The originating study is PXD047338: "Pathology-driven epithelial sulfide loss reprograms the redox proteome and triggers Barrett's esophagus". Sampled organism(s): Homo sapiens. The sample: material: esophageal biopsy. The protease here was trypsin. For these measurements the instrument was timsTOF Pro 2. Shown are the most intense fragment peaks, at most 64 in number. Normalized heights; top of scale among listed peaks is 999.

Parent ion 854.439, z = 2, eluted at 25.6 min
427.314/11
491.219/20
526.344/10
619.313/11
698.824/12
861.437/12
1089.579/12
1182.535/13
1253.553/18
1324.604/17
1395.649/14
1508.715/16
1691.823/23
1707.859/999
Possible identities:
1. KALAAAGYDVEKN[+0.9840]NSR (confidence 50%)
2. KALAAAGYDVEKNN[+0.9840]SR (confidence 40%)
The site of the modification is ambiguous.
Neutral mass: 1706.863 Da
Fragment assignments, taking the likeliest candidate:
mz,ion
491.219,y4
526.344,b6
619.313,y5
861.437,b9
1089.579,b11
1182.535,y10
1253.553,y11
1324.604,y12
1395.649,y13
1508.715,y14
1707.859,p